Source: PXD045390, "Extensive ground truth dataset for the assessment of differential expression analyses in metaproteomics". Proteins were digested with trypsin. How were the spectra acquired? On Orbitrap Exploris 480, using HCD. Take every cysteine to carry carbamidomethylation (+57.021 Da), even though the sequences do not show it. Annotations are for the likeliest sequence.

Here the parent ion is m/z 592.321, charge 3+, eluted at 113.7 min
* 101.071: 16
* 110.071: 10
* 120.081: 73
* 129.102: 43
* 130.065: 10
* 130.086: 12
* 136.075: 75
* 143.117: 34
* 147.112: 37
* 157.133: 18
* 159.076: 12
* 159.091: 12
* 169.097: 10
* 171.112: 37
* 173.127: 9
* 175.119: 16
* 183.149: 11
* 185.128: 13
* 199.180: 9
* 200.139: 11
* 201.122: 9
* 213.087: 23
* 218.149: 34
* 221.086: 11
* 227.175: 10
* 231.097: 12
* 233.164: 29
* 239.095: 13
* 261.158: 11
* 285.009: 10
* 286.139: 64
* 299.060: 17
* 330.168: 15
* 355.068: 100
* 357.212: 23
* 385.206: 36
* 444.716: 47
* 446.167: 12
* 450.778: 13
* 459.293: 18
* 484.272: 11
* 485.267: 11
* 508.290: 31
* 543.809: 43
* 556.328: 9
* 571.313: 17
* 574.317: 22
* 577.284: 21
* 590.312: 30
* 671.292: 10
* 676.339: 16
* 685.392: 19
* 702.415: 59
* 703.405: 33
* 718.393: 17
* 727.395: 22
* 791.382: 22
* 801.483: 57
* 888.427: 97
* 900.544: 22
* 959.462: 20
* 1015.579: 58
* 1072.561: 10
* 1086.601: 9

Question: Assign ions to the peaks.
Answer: imm(F) 120.081 | y1-H2O 129.102 | y1-NH3 130.086 | y1 147.112 | y2-H2O 200.139 | y2-NH3 201.122 | y2 218.149 | a2 233.164 | b2 261.158 | y3-NH3 330.168 | y8²⁺ 444.716 | y5 577.284 | b5 590.312 | y6 676.339 | b6-H2O 685.392 | b6 703.405 | y7 791.382 | y8 888.427 | y9 959.462 | y10 1072.561

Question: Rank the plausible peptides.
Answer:
- LFTEVIIAPDVTEEAK (prob. 99%)

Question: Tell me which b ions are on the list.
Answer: b2, b5 and b6.

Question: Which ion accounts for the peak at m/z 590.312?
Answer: The peak at m/z 590.312 is the ion b5, which here means the first 5 residues (LFTEV), charge 1+.

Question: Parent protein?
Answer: Bifunctional purine biosynthesis protein PurH (purH, Q1MA35, Rhizobium johnstonii), residues 339 to 354 (other genes whose proteins hold it: 1).

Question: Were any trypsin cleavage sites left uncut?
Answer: None were missed.